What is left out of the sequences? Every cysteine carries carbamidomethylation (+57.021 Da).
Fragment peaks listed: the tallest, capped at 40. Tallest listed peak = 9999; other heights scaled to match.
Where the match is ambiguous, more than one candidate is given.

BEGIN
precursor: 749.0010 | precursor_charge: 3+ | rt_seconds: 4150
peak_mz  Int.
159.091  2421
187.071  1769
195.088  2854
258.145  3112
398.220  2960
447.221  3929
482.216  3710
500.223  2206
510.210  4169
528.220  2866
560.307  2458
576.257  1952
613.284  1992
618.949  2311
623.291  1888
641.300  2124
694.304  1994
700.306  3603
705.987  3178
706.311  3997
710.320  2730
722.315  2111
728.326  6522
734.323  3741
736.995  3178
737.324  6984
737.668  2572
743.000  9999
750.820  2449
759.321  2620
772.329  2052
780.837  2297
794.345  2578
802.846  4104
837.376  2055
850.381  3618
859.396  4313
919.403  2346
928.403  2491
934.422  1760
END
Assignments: y4+ = 447.221, y5+ = 560.307, y13++ = 759.321, y14++ = 802.846, y15++ = 859.396, y19+++ = 705.987, b2+ = 187.071, b5+ = 528.220, b6+ = 641.300, b7+ = 728.326, b17++ = 928.403, y2-H2O+ = 258.145, y13-NH3++ = 750.820, y14-NH3++ = 794.345, y15-H2O++ = 850.381, b5-H2O+ = 510.210, b6-H2O+ = 623.291, b7-H2O+ = 710.320, b17-H2O++ = 919.403, a5+ = 500.223, precursor-H2O+++ = 743.000, internal-GH = 195.088, immonium W = 159.091
Likeliest peptide: EGFGHLSPTGTTEFWLGNEK with a calcium ion in place of two protons (+37.947 Da); the site is not settled [weak, 40%]
Neutral mass: 2243.981 Da

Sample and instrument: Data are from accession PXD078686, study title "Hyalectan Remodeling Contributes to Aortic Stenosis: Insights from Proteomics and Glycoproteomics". The specimen is from Homo sapiens. Sample details: material: aortic valve leaflet; extract: 4 M guanidine hydrochloride extract (core matrisome), deglycosylated. Protease: trypsin. Measured on Q Exactive HF (HCD).